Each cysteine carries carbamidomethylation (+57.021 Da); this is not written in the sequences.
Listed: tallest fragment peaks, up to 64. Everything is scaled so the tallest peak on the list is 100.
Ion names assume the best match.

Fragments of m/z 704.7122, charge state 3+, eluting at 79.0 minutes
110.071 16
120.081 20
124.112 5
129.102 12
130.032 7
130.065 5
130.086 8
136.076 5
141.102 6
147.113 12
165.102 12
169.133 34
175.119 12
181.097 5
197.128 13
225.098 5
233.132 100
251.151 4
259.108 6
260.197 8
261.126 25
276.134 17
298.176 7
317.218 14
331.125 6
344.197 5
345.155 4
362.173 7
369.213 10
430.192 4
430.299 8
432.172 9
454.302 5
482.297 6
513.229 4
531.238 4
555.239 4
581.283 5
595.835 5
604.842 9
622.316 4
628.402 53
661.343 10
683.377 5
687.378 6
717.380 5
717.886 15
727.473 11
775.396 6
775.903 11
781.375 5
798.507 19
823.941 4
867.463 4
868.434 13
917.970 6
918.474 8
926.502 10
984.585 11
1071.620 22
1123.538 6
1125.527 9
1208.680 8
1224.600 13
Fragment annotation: 147.113 = y1; 260.197 = y2; 317.218 = y3; 430.299 = y4; 628.402 = y6; 727.473 = y7; 798.507 = y8; 984.585 = y9; 1071.620 = y10; 1208.680 = y11; 604.842 = y11^2; 926.502 = y17^2; 261.126 = b2; 362.173 = b3; 129.102 = y1-H2O; 130.086 = y1-NH3; 595.835 = y11-H2O^2; 823.941 = y15-NH3^2; 867.463 = y16-NH3^2; 197.128 = b2-CH4SO; 298.176 = b3-CH4SO; 233.132 = a2; 683.377 = precursor-CH4SO^3; 225.098 = internal HS; 251.151 = internal LH; 331.125 = internal SQD; 345.155 = internal SWA; 369.213 = internal AVPT; 430.192 = internal SQDV; 432.172 = internal TSQD; 482.297 = internal PTLGL; 110.071 = imm H
Top hit: M(ox)ITSQDVLHSWAVPTLGLK
Confidence: 0.99
Mods: oxidation on M1 | Monoisotopic mass: 2111.1085 Da | Precursor mass error: +3.0 ppm | Source protein: Cytochrome c oxidase subunit 2 (MT-CO2, P00403)

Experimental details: Material from Homo sapiens was analysed. The sample: clinical group: histologically normal; time: adult; material: kidney; extract: SDS-PAGE gel protein fractionation; method: gel fractionation, LTQ Orbitrap Elite; fraction: 28. Precursor fragmentation: HCD.